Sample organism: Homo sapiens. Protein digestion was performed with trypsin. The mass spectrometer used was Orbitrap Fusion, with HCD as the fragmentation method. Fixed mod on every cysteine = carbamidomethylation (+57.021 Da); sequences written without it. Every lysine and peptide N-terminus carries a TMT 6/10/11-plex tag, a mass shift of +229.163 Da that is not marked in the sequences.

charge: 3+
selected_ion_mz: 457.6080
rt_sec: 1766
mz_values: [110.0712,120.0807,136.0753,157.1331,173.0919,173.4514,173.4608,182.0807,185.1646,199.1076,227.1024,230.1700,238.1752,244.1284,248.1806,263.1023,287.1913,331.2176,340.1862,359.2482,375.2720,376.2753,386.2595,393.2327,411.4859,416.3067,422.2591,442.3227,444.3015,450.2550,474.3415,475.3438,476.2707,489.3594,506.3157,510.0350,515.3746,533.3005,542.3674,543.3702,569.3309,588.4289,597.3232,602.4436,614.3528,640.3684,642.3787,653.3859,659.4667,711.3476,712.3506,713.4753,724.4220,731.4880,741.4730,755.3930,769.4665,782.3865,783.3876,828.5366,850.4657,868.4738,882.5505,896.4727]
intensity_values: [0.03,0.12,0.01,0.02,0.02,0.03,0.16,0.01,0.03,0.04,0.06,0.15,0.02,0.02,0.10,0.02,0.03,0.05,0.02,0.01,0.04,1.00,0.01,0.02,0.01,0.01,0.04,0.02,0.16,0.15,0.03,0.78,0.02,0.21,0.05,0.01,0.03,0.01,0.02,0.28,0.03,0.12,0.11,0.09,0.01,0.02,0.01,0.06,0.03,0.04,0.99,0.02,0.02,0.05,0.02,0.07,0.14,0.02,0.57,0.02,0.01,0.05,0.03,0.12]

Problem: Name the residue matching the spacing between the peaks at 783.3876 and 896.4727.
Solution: For a gap of 113.0851, the match is leucine or isoleucine (L/I), with residue mass 113.0841.

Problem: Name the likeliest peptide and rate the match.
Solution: {"GYFDALVK": 0.99}

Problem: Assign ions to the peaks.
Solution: y1 376.2753, y2 475.3438, y2++ 238.1752, y3 588.4289, y4 659.4667, b1 287.1913, b2 450.2550, b3 597.3232, b4 712.3506, b5 783.3876, b6 896.4727, y1-NH3 359.2482, a2 422.2591, a3 569.3309, a5 755.3930, a6 868.4738, int. FD 263.1023, immonium F 120.0807, immonium Y 136.0753, intact tag 230.1700

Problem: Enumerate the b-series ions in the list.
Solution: b1, b2, b3, b4, b5 and b6.

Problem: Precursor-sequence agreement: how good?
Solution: A theoretical m/z of 457.6077 puts the error at +0.8 ppm.

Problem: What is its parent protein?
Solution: BAR/IMD domain-containing adapter protein 2 (BAIAP2, Q9UQB8), residues 51 to 58.

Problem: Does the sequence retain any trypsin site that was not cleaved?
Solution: None present.